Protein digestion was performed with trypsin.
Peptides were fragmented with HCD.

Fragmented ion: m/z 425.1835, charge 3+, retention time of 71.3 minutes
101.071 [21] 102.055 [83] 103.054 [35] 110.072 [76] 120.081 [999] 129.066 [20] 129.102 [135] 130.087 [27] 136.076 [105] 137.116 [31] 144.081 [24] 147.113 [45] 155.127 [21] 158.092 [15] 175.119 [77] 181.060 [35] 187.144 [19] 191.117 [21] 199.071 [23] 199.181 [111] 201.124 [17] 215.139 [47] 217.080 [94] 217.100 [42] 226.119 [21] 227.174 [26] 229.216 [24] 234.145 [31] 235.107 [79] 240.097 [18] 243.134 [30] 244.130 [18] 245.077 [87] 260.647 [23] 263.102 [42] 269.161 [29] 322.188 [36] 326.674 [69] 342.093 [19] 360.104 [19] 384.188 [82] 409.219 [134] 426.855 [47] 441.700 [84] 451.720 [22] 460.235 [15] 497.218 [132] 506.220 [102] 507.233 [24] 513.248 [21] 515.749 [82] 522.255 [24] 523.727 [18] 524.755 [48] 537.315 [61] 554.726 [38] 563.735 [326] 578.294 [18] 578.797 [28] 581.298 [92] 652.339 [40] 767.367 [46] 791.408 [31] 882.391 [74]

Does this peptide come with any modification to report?
No, there is none to report.

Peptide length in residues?
A total of 10 residues.

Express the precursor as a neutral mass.
Multiplying (m/z − 1.00728) by 3 gives a neutral mass of 1272.529 Da.

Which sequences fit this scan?
FDEDDDKSFR, very strong

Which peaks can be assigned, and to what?
y1 175.119, y2 322.188, y3 409.219, y4 537.315, y4++ 269.161, y5 652.339, y5++ 326.674, y6 767.367, y6++ 384.188, y7 882.391, y7++ 441.700, y8++ 506.220, y9++ 563.735, b2 263.102, y1-NH3 158.092, y4-NH3++ 260.647, y8-H2O++ 497.218, y9-H2O++ 554.726, a2 235.107, internal-DE-CO 217.080, internal-DK 244.130, internal-DE 245.077, internal-DED-H2O 342.093, internal-DED 360.104, imm. E 102.055, imm. F 120.081